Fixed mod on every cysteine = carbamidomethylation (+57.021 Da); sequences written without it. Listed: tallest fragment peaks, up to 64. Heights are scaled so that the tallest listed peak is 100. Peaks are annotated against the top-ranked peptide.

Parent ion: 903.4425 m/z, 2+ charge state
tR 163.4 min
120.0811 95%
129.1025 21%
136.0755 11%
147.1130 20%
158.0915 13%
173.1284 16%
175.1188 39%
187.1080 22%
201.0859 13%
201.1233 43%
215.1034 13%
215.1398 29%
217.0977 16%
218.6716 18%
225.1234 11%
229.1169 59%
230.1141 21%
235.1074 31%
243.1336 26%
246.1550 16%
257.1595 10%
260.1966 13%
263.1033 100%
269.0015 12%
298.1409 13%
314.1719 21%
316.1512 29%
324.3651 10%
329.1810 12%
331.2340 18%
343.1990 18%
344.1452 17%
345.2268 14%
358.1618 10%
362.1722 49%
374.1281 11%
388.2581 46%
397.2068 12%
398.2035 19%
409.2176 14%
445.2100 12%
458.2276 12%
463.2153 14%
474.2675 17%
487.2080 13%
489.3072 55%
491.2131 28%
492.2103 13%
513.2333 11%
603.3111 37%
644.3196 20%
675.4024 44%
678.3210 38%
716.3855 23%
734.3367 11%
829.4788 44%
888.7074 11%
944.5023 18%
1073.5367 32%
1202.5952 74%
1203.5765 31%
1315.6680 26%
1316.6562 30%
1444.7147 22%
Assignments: 120.0811 immonium F | 158.0915 y1-NH3 | 175.1188 y1 | 187.1080 int DV-CO | 201.1233 int VE-CO | 215.1034 int DV | 215.1398 int EI-CO | 225.1234 int EI-H2O | 229.1169 int VE | 235.1074 a2 | 243.1336 int EI | 246.1550 y2 | 263.1033 b2 | 344.1452 int DVE | 345.2268 y3 | 358.1618 int EDL | 362.1722 b3 | 463.2153 a4 | 474.2675 y4 | 491.2131 b4 | 603.3111 y5 | 716.3855 y6 | 829.4788 y7 | 944.5023 y8 | 1073.5367 y9 | 1202.5952 y10 | 1203.5765 b10 | 1315.6680 y11 | 1444.7147 y12
First choice: FDVEIEEDLIEEVAR
Confidence: 99%
Close rivals: n/a
Mods: none; Molecular formula: C79H124N18O30; Calculated mass: 1804.8731 Da; Share of listed intensity explained: 59%; Backbone bonds with an ion: 13 of 14; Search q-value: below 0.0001; Protein: Phenylalanine--tRNA ligase beta subunit (pheT, B4ETL1); Species: Proteus mirabilis; Residues the ladder does not order: F1-D2

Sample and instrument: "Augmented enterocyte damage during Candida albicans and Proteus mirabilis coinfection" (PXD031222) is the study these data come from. The study covers Candida albicans and Proteus mirabilis HI4320. Recorded for this sample: strain: HI4320; medium: KBM cell culture medium; treatment: none (unconditioned medium); time: 5 h. Protein digestion was performed with trypsin. The instrument was Q Exactive HF.